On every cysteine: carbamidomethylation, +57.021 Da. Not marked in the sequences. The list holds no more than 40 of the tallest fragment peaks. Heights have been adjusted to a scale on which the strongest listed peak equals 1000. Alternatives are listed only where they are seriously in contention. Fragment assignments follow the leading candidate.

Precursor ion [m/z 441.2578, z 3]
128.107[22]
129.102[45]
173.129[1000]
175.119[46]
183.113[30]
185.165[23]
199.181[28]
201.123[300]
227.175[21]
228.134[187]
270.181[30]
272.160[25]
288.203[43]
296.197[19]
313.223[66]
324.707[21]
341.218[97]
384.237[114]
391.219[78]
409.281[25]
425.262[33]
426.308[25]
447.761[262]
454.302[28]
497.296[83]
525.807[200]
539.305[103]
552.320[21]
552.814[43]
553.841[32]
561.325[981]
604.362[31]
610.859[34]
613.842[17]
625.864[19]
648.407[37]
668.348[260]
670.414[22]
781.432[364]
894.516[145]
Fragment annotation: 173.129 -> a2 | 175.119 -> y1 | 183.113 -> b2-18 | 199.181 -> IL-28 internal | 201.123 -> b2 | 227.175 -> IL internal | 228.134 -> VAG internal | 270.181 -> GVI internal | 272.160 -> b3 | 288.203 -> y2 | 341.218 -> AGVI internal | 391.219 -> y6^2 | 425.262 -> y3 | 447.761 -> y7^2 | 497.296 -> y8^2 | 525.807 -> y9^2 | 539.305 -> y4 | 552.320 -> y10-18^2 | 552.814 -> y10-17^2 | 561.325 -> y10^2 | 610.859 -> y11^2 | 668.348 -> y5 | 781.432 -> y6 | 894.516 -> y7
Putative IDs:
#1 TVAGVILENHLR 0.99
Modified residues: none
Chemical formula: C58H100N18O17
Calculated monoisotopic mass: 1320.7514 Da
Error: +0.1 ppm
Share of listed intensity explained: 89%
Measured neutral mass: 1320.752 Da

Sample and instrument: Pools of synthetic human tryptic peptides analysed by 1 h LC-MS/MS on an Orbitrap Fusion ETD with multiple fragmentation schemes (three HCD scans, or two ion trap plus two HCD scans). Sample details: run type: standard. Peptide fragmentation: HCD. No biological sample was used; the peptides were synthesised.